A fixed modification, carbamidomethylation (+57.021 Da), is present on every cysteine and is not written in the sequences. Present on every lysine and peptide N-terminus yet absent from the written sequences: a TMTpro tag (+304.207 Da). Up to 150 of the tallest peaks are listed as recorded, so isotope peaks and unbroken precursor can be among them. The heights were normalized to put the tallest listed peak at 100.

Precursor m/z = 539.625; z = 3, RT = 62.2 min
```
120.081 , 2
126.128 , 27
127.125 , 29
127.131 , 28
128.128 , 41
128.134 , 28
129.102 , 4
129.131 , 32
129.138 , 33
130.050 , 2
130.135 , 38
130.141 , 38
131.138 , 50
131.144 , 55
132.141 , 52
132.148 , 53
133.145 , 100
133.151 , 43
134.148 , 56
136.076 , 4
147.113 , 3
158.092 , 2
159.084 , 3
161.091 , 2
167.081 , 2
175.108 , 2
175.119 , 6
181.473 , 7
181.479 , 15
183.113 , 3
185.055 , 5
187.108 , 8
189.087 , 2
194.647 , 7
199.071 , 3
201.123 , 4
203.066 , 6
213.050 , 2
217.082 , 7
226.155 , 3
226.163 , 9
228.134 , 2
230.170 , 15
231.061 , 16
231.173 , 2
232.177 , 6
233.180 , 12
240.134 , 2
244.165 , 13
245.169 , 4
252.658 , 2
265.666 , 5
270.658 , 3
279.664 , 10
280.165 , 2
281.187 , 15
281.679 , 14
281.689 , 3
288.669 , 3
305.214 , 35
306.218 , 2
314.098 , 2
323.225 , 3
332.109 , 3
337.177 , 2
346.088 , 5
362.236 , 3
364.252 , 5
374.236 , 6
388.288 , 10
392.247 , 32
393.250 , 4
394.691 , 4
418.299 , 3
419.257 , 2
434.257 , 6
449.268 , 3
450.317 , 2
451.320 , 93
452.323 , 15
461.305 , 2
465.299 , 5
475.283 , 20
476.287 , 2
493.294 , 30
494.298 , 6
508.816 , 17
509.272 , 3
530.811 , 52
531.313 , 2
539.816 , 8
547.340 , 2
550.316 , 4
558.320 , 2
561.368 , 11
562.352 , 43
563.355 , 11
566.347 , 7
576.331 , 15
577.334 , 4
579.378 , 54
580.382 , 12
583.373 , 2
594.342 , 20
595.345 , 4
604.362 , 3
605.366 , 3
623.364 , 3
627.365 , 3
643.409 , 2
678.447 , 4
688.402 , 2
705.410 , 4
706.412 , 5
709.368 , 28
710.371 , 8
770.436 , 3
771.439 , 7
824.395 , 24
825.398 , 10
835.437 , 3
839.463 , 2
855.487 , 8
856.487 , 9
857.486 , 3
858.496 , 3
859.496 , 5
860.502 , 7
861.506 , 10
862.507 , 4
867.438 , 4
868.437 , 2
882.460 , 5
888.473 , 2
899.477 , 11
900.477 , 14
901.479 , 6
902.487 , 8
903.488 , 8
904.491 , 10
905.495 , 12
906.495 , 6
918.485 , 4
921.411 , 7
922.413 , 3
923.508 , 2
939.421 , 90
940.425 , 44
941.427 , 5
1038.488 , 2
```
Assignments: 451.320 (y1) | 226.163 (y1 2+) | 579.378 (y2) | 678.447 (y3) | 392.247 (b1) | 493.294 (b2) | 594.342 (b3) | 709.368 (b4) | 824.395 (b5) | 939.421 (b6) | 1038.488 (b7) | 561.368 (y2-H2O) | 562.352 (y2-NH3) | 281.679 (y2-NH3 2+) | 475.283 (b2-H2O) | 576.331 (b3-H2O) | 921.411 (b6-H2O) | 364.252 (a1) | 465.299 (a2) | 566.347 (a3) | 189.087 (int TD-CO) | 199.071 (int TD-H2O) | 203.066 (int DD-CO) | 217.082 (int TD) | 228.134 (int VQ) | 231.061 (int DD) | 314.098 (int TDD-H2O) | 332.109 (int TDD) | 346.088 (int DDD) | 305.214 (cleaved tag) | 126.128 (tag reporter) | 127.125 (tag reporter) | 127.131 (tag reporter) | 128.128 (tag reporter) | 128.134 (tag reporter) | 129.131 (tag reporter) | 129.138 (tag reporter) | 130.135 (tag reporter) | 130.141 (tag reporter) | 131.138 (tag reporter) | 131.144 (tag reporter) | 132.141 (tag reporter) | 132.148 (tag reporter) | 133.145 (tag reporter) | 133.151 (tag reporter) | 134.148 (tag reporter) | 306.218 (cleaved tag isotope) | 393.250 (b1 isotope) | 452.323 (y1 isotope) | 476.287 (b2-H2O isotope) | 494.298 (b2 isotope) | 563.355 (y2-NH3 isotope) | 577.334 (b3-H2O isotope) | 580.382 (y2 isotope) | 595.345 (b3 isotope) | 710.371 (b4 isotope) | 825.398 (b5 isotope) | 922.413 (b6-H2O isotope) | 940.425 (b6 isotope) | 941.427 (b6 2nd isotope)
Proposed sequence: STTDDDVQK, 99%
Chemical formula: C55[13C]14H115N13[15N]4O26
Calculated mass: 1615.8550 Da
Cleavages seen: 8 of 8
Precursor neutral mass: 1615.853 Da

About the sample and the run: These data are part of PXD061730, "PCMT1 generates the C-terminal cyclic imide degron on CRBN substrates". Species in the dataset: Homo sapiens and Mus musculus. Experimental condition: run type: fraction series; material: hippocampus; tmt channels: wild type and Crbn knockout mice (4 each); fraction: 4. Proteolytic enzyme: trypsin. Tandem mass spectra were obtained on Orbitrap Eclipse by means of HCD fragmentation.